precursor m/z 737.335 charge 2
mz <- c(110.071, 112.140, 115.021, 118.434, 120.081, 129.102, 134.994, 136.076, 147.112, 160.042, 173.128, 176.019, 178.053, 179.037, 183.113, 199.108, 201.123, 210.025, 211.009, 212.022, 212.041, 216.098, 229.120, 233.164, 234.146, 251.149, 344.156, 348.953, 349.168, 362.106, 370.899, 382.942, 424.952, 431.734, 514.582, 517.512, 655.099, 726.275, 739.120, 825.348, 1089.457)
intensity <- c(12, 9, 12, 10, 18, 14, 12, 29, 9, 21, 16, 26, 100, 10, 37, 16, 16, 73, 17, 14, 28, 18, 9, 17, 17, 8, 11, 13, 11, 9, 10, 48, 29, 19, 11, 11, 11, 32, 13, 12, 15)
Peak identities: 183.113 b2-H2O | 726.275 y6 | 136.076 immonium Y | 234.146 y2 | 173.128 a2 | 201.123 b2 | 1089.457 y9 | 129.102 y1-H2O | 825.348 y7 | 349.168 y3 | 147.112 y1
Proposed peptide: VTSPTYVMMDDSK - 0.99
Mods: none; Formula: C62H100N14O23S2; Calculated monoisotopic mass: 1472.6527 Da; Protein: Isoform 2 of Calcium-binding tyrosine phosphorylation-regulated protein (Cabyr, Q9D424-2); Protein positions: 244-256; Species: Mus musculus

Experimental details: The analysed material came from Mus musculus. Sample conditions: strain: C57BL/6J; material: testis; time: 8 weeks of age; extract: calmodulin immunoprecipitation eluate. Protein cleavage by trypsin. Measured on Q Exactive HF. The software merged each recognised isotope cluster into one peak at charge 1.